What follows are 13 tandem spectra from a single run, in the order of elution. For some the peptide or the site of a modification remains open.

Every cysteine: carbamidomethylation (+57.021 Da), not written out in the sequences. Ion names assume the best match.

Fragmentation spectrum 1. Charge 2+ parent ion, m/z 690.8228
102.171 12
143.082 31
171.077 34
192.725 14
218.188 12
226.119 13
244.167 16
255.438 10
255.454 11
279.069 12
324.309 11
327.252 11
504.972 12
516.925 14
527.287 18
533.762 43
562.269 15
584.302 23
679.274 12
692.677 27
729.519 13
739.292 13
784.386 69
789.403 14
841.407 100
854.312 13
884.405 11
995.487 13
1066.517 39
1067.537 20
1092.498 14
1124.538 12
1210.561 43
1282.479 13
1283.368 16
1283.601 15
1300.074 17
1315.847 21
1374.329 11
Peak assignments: 841.41 [y9+], 784.39 [y8+], 533.76 [y11++], 1210.56 [y13+], 1066.52 [y11+], 171.08 [b2+], 143.08 [a2+], 584.30 [y6+], 527.29 [y5+], 244.17 [y2+], 562.27 [y12++], 226.12 [int(PQ)]
Sequence: GP(ox)SGPQGP(ox)SGP(ox)P(ox)GPK [leaning]

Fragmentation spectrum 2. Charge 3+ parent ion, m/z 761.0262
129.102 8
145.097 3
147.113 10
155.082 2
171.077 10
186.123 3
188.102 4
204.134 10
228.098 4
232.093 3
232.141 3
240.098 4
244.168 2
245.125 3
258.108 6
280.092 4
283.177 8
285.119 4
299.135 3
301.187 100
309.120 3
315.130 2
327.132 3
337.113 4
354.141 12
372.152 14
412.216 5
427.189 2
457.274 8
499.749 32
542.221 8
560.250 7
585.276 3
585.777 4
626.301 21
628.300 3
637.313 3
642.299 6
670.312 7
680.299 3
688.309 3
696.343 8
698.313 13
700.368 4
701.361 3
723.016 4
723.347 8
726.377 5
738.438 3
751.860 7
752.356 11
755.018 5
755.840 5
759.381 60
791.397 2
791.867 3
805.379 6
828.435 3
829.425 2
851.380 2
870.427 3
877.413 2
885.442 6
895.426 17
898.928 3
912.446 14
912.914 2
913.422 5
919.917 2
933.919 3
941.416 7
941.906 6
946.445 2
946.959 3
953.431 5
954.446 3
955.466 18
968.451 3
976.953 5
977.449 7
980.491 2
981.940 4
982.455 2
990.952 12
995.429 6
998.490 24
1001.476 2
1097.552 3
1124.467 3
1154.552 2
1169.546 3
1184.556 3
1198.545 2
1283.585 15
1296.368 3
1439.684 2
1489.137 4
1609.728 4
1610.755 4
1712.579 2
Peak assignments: 301.19 [y3+], 499.75 [y12++], 998.49 [y12+], 955.47 [y21++], 1283.59 [b14+], 372.15 [b5+], 354.14 [b5-H2O+], 990.95 [b23++], 204.13 [y2+], 147.11 [y1+], 171.08 [int(GP(ox))], 542.22 [b7+], 283.18 [y3-H2O+], 129.10 [y1-H2O+], 457.27 [y5+], 723.35 [y24+++ isotope], 941.42 [b22++], 642.30 [b14++], 885.44 [y11+], 258.11 [int(P(ox)GS)], 755.02 [prec-H2O+++], 755.84 [b17++], 285.12 [b4+], 228.10 [b3+], 981.94 [b23-H2O++], 240.10 [int(P(ox)GS-H2O)], 723.02 [y24+++], 700.37 [y8+], 299.14 [int(P(ox)GGA)], 1184.56 [y14+], 870.43 [y19++], 946.96 [y21-NH3++], 186.12 [y2-H2O+], 1154.55 [b13+], 980.49 [y12-H2O+], 912.91 [b21++], 315.13 [int(GP(ox)GS)], 155.08 [int(PG)]
Sequence: GGP(ox)GSP(ox)GP(ox)KGEKGEP(ox)GGAGADGVPGK [leaning]

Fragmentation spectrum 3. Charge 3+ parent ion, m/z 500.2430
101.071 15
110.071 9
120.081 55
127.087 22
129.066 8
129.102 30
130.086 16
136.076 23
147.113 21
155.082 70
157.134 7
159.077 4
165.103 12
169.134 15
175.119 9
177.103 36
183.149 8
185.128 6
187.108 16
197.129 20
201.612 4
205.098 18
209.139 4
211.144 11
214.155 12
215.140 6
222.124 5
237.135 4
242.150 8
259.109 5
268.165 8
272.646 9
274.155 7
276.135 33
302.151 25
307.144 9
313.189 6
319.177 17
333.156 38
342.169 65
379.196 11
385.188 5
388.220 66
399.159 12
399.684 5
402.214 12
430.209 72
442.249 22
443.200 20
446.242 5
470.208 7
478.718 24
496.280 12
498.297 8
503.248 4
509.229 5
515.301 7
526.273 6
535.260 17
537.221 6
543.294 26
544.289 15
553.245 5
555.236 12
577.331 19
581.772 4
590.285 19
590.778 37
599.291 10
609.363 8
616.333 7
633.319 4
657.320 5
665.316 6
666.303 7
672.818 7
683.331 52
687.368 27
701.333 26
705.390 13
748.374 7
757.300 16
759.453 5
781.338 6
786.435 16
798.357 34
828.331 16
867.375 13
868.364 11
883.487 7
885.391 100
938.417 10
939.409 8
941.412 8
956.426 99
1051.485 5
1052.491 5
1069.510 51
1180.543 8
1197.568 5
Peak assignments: 885.39 [y7+], 956.43 [y8+], 430.21 [b4+], 155.08 [b2+], 342.17 [y5++], 120.08 [F immonium], 683.33 [y5+], 1069.51 [y9+], 333.16 [int(GFQ)], 590.78 [y10-NH3++], 177.10 [int(GF-CO)], 798.36 [y6+], 276.14 [int(FQ)], 129.10 [y1-H2O+], 543.29 [b5+], 701.33 [y12++], 302.15 [b3+], 478.72 [y8++], 136.08 [Y immonium], 127.09 [a2+], 147.11 [y1+], 443.20 [y7++], 590.29 [y10-H2O++], 205.10 [int(GF)], 535.26 [y9++], 130.09 [y1-NH3+], 101.07 [Q immonium], 867.38 [y7-H2O+], 214.16 [int(QL-CO)], 402.21 [a4+], 868.36 [y7-NH3+], 938.42 [y8-H2O+], 599.29 [y10++], 307.14 [y2+], 242.15 [int(QL)], 939.41 [y8-NH3+], 1180.54 [y10-NH3+], 515.30 [a5+], 666.30 [y5-NH3+], 157.13 [int(LA-CO)], 470.21 [y3+], 274.16 [a3+], 672.82 [y11++], 185.13 [int(LA)], 537.22 [int(GRYC)], 313.19 [int(QLA)], 781.34 [y6-NH3+], 446.24 [int(GFQL)], 399.68 [y6++], 1052.49 [y9-NH3+], 1197.57 [y10+], 159.08 [int(AS)]
Sequence: PGFQLASDGRYCK [confident]

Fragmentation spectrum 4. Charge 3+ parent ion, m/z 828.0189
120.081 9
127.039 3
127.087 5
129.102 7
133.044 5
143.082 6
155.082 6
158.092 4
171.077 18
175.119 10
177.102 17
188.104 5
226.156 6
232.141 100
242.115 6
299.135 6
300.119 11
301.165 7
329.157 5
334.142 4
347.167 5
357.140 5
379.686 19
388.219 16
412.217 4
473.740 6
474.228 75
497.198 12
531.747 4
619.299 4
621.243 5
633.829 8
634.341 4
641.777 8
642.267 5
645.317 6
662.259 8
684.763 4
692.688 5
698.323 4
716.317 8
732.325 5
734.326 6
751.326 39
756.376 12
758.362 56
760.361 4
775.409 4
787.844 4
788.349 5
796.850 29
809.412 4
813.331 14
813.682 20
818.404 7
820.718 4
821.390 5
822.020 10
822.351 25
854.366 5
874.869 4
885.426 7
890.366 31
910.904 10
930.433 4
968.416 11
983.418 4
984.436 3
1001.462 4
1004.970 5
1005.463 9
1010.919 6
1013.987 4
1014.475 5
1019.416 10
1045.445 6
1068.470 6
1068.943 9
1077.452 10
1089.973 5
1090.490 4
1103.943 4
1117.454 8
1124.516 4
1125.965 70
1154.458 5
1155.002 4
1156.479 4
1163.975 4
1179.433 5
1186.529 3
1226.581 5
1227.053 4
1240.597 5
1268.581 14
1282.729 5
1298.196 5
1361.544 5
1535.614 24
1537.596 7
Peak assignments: 232.14 [y2+], 474.23 [y8++], 1125.97 [b18++], 751.33 [y18+++], 890.37 [b7+], 796.85 [y13++], 822.35 [prec-NH3+++], 1535.61 [b12+], 968.42 [y16++], 175.12 [y1+], 822.02 [prec-H2O+++], 1019.42 [b8+], 910.90 [y15++], 1117.45 [b18-NH3++], 662.26 [b5+], 1045.45 [y9-NH3+], 734.33 [y6+], 854.37 [y14++], 133.04 [C(cam) immonium], 621.24 [y5+], 732.33 [y12++], 347.17 [y3+], 1179.43 [b9+], 329.16 [y3-H2O+], 788.35 [y13-H2O++ isotope], 1154.46 [b19++], 930.43 [y8-NH3+], 531.75 [y9++], 787.84 [y13-H2O++], 874.87 [b14++], 158.09 [y1-NH3+]
Sequence: TECRDIDECLQN(deam)GRICNN(deam)GR [confident]

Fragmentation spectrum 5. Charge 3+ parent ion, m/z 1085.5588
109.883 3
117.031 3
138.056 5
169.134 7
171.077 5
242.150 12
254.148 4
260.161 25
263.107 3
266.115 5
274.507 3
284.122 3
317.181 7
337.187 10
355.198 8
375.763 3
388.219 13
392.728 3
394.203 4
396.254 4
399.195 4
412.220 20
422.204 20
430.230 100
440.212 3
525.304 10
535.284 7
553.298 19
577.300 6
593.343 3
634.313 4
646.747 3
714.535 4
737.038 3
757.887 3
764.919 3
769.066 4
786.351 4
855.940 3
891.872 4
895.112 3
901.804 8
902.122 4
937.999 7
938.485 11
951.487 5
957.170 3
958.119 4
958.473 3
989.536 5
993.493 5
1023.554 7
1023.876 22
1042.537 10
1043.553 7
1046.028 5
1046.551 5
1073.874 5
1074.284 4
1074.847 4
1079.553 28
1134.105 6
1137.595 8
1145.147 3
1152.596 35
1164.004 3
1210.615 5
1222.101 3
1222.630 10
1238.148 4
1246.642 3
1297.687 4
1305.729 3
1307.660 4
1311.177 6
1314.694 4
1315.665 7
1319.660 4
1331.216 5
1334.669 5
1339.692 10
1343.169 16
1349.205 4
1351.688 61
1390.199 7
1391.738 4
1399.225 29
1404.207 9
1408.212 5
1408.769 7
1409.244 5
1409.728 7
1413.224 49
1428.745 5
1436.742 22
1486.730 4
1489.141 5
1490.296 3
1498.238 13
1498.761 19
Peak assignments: 430.23 [y4+], 1351.69 [y28++], 1413.22 [b30++], 1152.60 [y24++], 1399.23 [y29-H2O++], 1079.55 [prec-H2O+++], 260.16 [y2+], 1436.74 [y30++], 412.22 [y4-H2O+], 422.20 [b5-H2O+], 553.30 [b6+], 1343.17 [y28-NH3++], 1498.24 [b32++], 242.15 [y2-H2O+], 1042.54 [y33+++], 1339.69 [b29++], 525.30 [a6+], 1404.21 [b30-H2O++], 317.18 [y3+], 535.28 [b6-H2O+], 1311.18 [b28++], 577.30 [y5+], 171.08 [int(P(ox)G)], 951.49 [b10+], 1334.67 [b14+], 266.12 [b3-H2O+], 1428.75 [y14+], 1046.03 [y22++], 1408.21 [y29++], 634.31 [y6+], 254.15 [int(GPV)], 440.21 [b5+], 284.12 [b3+], 855.94 [y18++]
Sequence: EGPVGLP(ox)GIDGRP(ox)GPIGPAGPRGEAGNIGFP(ox)GP(ox)K [doubtful]

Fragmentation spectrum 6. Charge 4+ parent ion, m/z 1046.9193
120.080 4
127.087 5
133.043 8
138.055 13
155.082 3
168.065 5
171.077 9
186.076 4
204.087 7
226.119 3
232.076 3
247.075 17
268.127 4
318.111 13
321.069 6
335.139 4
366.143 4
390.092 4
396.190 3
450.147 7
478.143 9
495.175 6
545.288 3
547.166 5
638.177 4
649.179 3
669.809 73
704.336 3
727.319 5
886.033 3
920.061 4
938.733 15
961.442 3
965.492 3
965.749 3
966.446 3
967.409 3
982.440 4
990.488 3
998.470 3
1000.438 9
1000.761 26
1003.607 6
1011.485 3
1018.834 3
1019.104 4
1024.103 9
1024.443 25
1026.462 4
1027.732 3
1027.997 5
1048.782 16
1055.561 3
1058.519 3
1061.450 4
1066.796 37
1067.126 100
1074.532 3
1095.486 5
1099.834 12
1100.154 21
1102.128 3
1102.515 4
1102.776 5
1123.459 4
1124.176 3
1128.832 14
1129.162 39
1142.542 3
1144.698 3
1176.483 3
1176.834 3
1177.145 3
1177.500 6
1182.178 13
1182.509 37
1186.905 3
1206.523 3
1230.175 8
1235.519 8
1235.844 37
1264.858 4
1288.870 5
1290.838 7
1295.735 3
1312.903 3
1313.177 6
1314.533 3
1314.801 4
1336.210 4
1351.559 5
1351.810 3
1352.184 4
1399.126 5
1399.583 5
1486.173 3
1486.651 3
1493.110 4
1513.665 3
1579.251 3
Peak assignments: 1067.13 [y26+++], 669.81 [y10++], 1129.16 [y28+++], 1182.51 [y29+++], 1235.84 [y30+++], 1000.76 [y23+++], 1024.44 [y24+++], 1100.15 [y27+++], 247.08 [b2+], 938.73 [y22+++], 318.11 [b3+], 478.14 [b4+], 133.04 [C(cam) immonium], 450.15 [a4+], 321.07 [int(CC)], 1095.49 [y8+], 727.32 [y11++], 638.18 [b5+], 545.29 [y4+], 886.03 [y20+++], 966.45 [y7+], 232.08 [int(AC)]
Sequence: MDACCCSVGAAWGTEECEECPLRN(deam)SREYEELCPR picked at isotope +2 [fairly confident]

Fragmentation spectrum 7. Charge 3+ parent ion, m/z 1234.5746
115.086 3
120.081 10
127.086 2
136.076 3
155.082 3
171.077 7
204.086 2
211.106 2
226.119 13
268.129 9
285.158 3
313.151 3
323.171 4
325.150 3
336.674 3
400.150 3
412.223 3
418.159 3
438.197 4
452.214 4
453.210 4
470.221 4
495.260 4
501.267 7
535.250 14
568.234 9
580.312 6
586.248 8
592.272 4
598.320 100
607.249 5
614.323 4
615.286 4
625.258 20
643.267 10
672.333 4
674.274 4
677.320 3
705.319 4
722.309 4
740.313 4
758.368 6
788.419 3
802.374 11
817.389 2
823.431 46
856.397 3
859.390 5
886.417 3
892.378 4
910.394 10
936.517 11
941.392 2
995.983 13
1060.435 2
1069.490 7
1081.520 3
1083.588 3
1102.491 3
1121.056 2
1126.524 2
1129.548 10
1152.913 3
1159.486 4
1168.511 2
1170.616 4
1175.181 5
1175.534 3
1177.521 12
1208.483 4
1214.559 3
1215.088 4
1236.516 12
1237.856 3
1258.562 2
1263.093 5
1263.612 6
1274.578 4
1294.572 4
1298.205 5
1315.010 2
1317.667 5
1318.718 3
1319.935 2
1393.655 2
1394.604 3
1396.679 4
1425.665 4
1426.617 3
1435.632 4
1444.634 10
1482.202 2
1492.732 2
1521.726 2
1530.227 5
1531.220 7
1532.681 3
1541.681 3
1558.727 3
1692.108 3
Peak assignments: 598.32 [y5+], 823.43 [y7+], 625.26 [b8-H2O+], 535.25 [int(PP(ox)GPP(ox)G)], 995.98 [y18++], 226.12 [int(PQ)], 1177.52 [b14+], 936.52 [y8+], 120.08 [F immonium], 1129.55 [y21++], 910.39 [b11+], 1444.63 [b17+], 643.27 [b8+], 568.23 [b7-H2O+], 268.13 [int(GPP(ox))], 586.25 [b7+], 171.08 [int(P(ox)G)], 501.27 [y4+], 580.31 [y5-H2O+], 1317.67 [y11+], 1263.09 [y24++], 1530.23 [y30++], 892.38 [b11-H2O+], 1396.68 [y27++], 1170.62 [y10+], 1274.58 [b15+], 323.17 [int(PQP)], 740.31 [b9+], 722.31 [b9-H2O+], 452.21 [int(PPQE)], 438.20 [int(P(ox)GPP(ox)G)], 1159.49 [b14-H2O+], 495.26 [int(FSFL)], 418.16 [b5+], 1083.59 [y9+], 325.15 [int(GPP(ox)G)], 1558.73 [y31++], 1426.62 [b17-H2O+], 1541.68 [b18+], 400.15 [b5-H2O+], 155.08 [int(GP)], 1214.56 [y23++], 412.22 [y7++], 1102.49 [b13-H2O+], 136.08 [Y immonium], 313.15 [int(SGPA)], 1521.73 [y30-NH3++], 211.11 [int(PP(ox))], 127.09 [int(GP-CO)]
Sequence: TGDSGPAGPP(ox)GPP(ox)GPP(ox)GPP(ox)GPPSGGYDFSFLPQPPQEK [doubtful]

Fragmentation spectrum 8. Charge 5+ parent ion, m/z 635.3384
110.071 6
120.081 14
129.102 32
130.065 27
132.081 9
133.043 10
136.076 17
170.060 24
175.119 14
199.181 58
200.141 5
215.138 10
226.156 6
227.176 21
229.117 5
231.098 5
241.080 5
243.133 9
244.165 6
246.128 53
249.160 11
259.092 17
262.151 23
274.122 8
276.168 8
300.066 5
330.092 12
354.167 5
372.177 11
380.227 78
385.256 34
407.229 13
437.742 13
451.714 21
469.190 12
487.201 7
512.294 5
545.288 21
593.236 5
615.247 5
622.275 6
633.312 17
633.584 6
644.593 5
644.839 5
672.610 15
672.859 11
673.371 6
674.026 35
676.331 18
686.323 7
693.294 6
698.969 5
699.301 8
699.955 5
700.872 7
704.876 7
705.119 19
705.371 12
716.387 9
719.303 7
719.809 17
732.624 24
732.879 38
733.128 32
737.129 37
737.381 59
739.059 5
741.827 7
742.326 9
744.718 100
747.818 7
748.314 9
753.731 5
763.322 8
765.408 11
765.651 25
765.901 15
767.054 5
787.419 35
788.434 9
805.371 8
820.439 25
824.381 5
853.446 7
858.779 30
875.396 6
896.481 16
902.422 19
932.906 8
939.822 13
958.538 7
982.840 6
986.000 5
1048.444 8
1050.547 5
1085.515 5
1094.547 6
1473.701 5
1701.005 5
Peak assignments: 744.72 [y20+++], 380.23 [y6++], 199.18 [a2+], 787.42 [y21+++], 674.03 [y18+++], 858.78 [y23+++], 820.44 [y22+++], 262.15 [y2+], 227.18 [b2+], 676.33 [y11++], 896.48 [y24+++], 175.12 [y1+], 120.08 [F immonium], 437.74 [y7++], 372.18 [int(IEE)], 487.20 [int(EELD)], 853.45 [y15++], 354.17 [int(IEE-H2O)]
Sequence: IIEELDVKPDGTRVAIAQFSDDVRLESR picked at isotope +1 [fairly confident]

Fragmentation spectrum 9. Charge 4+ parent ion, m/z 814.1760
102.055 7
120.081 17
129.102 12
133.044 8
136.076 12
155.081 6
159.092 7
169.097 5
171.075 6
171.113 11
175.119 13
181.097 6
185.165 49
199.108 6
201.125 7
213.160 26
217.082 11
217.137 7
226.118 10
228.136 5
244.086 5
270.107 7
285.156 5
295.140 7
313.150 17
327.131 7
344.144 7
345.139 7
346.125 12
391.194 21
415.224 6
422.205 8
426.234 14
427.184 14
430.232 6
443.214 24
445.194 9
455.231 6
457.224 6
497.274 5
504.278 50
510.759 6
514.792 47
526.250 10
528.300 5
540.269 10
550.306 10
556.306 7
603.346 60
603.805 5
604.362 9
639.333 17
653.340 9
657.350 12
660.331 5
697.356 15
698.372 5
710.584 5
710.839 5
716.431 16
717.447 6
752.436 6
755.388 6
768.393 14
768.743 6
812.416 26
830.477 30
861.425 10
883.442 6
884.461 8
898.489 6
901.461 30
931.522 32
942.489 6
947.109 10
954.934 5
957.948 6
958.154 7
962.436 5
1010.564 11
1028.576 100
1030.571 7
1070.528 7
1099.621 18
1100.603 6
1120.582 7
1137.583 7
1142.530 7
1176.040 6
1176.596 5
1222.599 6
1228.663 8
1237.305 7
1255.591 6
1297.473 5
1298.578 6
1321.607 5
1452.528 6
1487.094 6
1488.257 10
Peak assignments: 1028.58 [y9+], 603.35 [y5+], 504.28 [y4+], 185.17 [a2+], 514.79 [y9++], 931.52 [y8+], 830.48 [y7+], 213.16 [b2+], 443.21 [b4+], 391.19 [y3+], 1099.62 [y10+], 313.15 [int(PTN)], 639.33 [b6-H2O+], 716.43 [y6+], 426.23 [int(PTNL)], 175.12 [y1+], 657.35 [b6+], 217.08 [int(SE)], 171.11 [int(PT-CO)], 1010.56 [y9-H2O+], 550.31 [y10++], 445.19 [int(DDLT)], 133.04 [C(cam) immonium], 1228.66 [y11+], 327.13 [int(GPGD)], 344.14 [int(DDL)], 556.31 [b5+], 270.11 [int(PGD)], 295.14 [int(PTN-H2O)], 102.06 [E immonium], 201.13 [int(IS)], 181.10 [int(PT-H2O)], 898.49 [y17++], 199.11 [int(PT)], 155.08 [int(GP)], 528.30 [a5+], 169.10 [int(AP)], 228.14 [int(IN)], 1176.60 [y22-NH3++]
Sequence: IVDDLTINLCNSVKGPGDLEAPTNLVISER picked at isotope +1 [fairly confident]; IVDDLTINLCN(deam)SVKGPGDLEAPTNLVISER [doubtful]
The 1 Da shift has two readings: isotope or deamidation.

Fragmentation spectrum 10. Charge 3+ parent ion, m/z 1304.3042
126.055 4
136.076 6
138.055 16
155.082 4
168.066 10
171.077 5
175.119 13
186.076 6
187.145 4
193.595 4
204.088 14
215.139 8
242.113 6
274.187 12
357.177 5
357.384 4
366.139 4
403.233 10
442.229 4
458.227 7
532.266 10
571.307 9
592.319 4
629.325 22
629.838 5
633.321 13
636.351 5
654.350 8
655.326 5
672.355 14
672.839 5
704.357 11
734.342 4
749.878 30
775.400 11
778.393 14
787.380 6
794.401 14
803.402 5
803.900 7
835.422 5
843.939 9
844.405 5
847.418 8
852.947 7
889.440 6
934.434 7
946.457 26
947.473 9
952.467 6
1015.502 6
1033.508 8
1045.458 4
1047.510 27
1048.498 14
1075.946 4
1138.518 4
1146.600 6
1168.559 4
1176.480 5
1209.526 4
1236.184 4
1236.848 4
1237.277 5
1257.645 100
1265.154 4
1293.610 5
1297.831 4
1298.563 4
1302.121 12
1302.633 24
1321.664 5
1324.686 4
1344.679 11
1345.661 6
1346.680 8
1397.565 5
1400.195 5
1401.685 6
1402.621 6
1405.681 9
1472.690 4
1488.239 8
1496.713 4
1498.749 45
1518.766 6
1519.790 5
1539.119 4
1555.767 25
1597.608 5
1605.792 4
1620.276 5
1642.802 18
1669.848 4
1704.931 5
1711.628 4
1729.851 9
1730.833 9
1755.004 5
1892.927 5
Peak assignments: 1257.65 [y12+], 1498.75 [y15+], 749.88 [y15++], 1047.51 [y10+], 946.46 [y9+], 1555.77 [y16+], 629.33 [y12++], 1642.80 [y17+], 778.39 [y16++], 794.40 [b14-H2O++], 672.36 [b6+], 175.12 [y1+], 633.32 [y5+], 274.19 [y2+], 1344.68 [y13+], 775.40 [y7+], 704.36 [y6+], 403.23 [y3+], 532.27 [y4+], 571.31 [b5+], 1729.85 [y18+], 1405.68 [b12+], 843.94 [b15-H2O++], 215.14 [b2+], 654.35 [b6-H2O+], 803.90 [b14++ isotope], 458.23 [b4+], 852.95 [b15++], 136.08 [Y immonium], 242.11 [int(SGP)], 1401.69 [y14+], 1518.77 [b13+], 889.44 [y8+], 655.33 [b6-NH3+], 803.40 [b14++], 357.18 [int(LEN)], 672.84 [y13++], 187.15 [a2+], 155.08 [int(GP)], 1605.79 [b14+], 442.23 [int(PDTK)]
Sequence: TLENLTPDTKYEISVIAEYSSGPGSPLTGNAATEEVR picked at isotope +1 [confident]

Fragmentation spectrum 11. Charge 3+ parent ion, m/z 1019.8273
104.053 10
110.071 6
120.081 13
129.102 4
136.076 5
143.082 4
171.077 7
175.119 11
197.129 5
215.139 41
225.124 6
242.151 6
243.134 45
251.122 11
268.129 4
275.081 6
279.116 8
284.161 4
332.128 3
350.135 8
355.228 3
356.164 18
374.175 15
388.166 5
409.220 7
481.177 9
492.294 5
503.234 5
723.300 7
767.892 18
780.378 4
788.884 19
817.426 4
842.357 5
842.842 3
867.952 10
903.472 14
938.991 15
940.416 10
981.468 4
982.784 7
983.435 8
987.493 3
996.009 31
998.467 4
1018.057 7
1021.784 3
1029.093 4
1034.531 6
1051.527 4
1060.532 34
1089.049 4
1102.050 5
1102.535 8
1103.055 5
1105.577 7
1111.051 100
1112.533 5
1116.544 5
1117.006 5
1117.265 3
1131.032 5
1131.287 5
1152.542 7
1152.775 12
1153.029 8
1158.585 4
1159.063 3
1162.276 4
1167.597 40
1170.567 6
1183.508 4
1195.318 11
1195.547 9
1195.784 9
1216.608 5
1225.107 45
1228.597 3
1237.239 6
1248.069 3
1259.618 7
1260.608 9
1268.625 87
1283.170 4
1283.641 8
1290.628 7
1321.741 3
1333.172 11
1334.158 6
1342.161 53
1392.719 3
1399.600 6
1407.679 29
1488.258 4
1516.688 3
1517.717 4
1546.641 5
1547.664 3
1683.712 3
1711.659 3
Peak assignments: 1268.63 [y23++], 1342.16 [y24++], 1225.11 [y22++], 243.13 [b2+], 215.14 [a2+], 1167.60 [y21++], 1060.53 [y19++], 996.01 [y18++], 1407.68 [y25++], 767.89 [y13++], 356.16 [b3-H2O+], 374.18 [b3+], 938.99 [y17++], 903.47 [y16++], 120.08 [F immonium], 175.12 [y1+], 251.12 [int(MF-CO)], 867.95 [y15++], 104.05 [M immonium], 481.18 [int(MFSD)], 279.12 [int(MF)], 350.14 [int(FSD)], 1259.62 [y23-H2O++], 723.30 [b6+], 409.22 [y3+], 1034.53 [y9+], 225.12 [b2-H2O+], 503.23 [b4-H2O+], 1216.61 [y22-NH3++], 817.43 [y14++], 1051.53 [y19-H2O++], 1158.59 [y21-H2O++], 143.08 [int(AA)], 987.49 [y18-NH3++]
Sequence: EIMFSDITENAATVSWRAPTAQVESFR picked at isotope +1 [confident]

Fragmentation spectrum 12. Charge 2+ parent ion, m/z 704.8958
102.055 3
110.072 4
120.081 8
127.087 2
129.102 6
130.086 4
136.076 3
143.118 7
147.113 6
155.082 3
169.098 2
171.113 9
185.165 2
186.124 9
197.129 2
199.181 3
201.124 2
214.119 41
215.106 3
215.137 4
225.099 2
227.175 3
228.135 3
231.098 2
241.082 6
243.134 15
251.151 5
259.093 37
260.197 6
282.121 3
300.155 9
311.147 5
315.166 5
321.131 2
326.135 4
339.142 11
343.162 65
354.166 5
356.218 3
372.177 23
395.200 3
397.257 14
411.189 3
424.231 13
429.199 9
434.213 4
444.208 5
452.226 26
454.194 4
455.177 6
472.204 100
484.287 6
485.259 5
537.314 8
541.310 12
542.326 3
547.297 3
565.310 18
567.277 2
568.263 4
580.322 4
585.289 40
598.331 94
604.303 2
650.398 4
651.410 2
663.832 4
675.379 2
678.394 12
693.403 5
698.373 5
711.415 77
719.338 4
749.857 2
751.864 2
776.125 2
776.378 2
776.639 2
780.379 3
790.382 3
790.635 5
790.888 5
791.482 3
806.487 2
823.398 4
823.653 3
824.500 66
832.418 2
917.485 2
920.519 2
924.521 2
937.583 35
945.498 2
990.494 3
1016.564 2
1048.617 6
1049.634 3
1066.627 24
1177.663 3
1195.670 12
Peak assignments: 472.20 [b4+], 598.33 [y6+], 711.42 [y7+], 824.50 [y8+], 343.16 [b3+], 214.12 [b2+], 585.29 [b5+], 259.09 [int(EE)], 937.58 [y9+], 1066.63 [y10+], 372.18 [int(LEE)], 243.13 [int(LE)], 397.26 [y3+], 541.31 [y5+], 1195.67 [y11+], 339.14 [int(GGSH)], 186.12 [a2+], 171.11 [int(IG)], 143.12 [int(IG-CO)], 147.11 [y1+], 260.20 [y2+], 241.08 [int(EE-H2O)], 129.10 [y1-H2O+], 484.29 [y4+], 1048.62 [y10-H2O+], 251.15 [int(HL)], 698.37 [b6+], 354.17 [int(LEE-H2O)], 444.21 [a4+], 485.26 [int(LEEL)], 315.17 [a3+], 693.40 [y7-H2O+], 110.07 [H immonium], 580.32 [y6-H2O+], 215.14 [int(LE-CO)], 454.19 [b4-H2O+], 130.09 [y1-NH3+], 1177.66 [y11-H2O+], 102.06 [E immonium], 282.12 [int(GSH)], 228.14 [int(IGG)], 356.22 [int(ELL)], 199.18 [int(LL-CO)], 227.18 [int(LL)], 806.49 [y8-H2O+], 231.10 [int(EE-CO)], 225.10 [int(SH)], 567.28 [b5-H2O+]
Sequence: (carb)-GLEELLIGGSHLK [leaning]

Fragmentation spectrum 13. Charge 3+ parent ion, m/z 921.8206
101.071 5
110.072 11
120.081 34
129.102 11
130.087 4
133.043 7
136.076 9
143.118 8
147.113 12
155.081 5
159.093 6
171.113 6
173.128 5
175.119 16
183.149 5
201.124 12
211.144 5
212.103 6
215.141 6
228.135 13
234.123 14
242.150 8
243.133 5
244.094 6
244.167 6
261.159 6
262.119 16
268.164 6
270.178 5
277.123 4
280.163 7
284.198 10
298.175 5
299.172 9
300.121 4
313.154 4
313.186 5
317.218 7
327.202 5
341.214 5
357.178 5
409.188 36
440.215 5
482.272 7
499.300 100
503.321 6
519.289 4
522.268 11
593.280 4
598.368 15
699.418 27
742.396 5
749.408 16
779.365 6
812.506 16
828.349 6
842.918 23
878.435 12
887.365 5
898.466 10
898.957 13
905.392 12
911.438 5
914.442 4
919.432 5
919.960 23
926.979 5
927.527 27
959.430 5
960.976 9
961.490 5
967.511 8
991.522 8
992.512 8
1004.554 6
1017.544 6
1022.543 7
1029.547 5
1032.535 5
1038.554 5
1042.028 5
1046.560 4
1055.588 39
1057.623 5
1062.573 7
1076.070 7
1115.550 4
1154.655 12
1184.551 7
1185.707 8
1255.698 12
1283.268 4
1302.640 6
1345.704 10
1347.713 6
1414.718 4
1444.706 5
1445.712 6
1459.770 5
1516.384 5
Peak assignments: 499.30 [y5+], 1055.59 [y10+], 409.19 [b3+], 120.08 [F immonium], 699.42 [y7+], 927.53 [y9+], 812.51 [y8+], 262.12 [b2+], 749.41 [b6+], 175.12 [y1+], 598.37 [y6+], 234.12 [a2+], 228.14 [int(QV)], 1154.66 [y11+], 1255.70 [y12+], 201.12 [int(TV)], 522.27 [b4+], 242.15 [int(IQ)], 991.52 [b8+], 143.12 [int(GL-CO)], 482.27 [y5-NH3+], 1062.57 [b9+], 261.16 [int(FI)], 215.14 [int(LT)], 244.09 [int(QN(deam))], 171.11 [int(GL)], 212.10 [int(PGG)], 1038.55 [y10-NH3+], 298.18 [int(TVP)], 243.13 [int(LE)], 101.07 [Q immonium], 173.13 [int(TV-CO)], 357.18 [int(QN(deam)L)], 155.08 [int(PG)], 519.29 [y10-H2O++]
Sequence: NFFIQVLEADTTQTVQN(deam)LTVPGGLR picked at isotope +1 [fairly confident]

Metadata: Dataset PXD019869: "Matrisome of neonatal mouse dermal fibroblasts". Species: Mus musculus. Fibroblast-derived ECM decellularized (Triton X-100, ammonium hydroxide), solubilized in 8 M urea/DTT, deglycosylated, Lys-C/trypsin digested; nanoLC C18 120-min gradient, Orbitrap Velos Pro, data-dependent top-10 HCD. The peptides result from digestion with trypsin. Acquisition was done on LTQ Orbitrap Velos.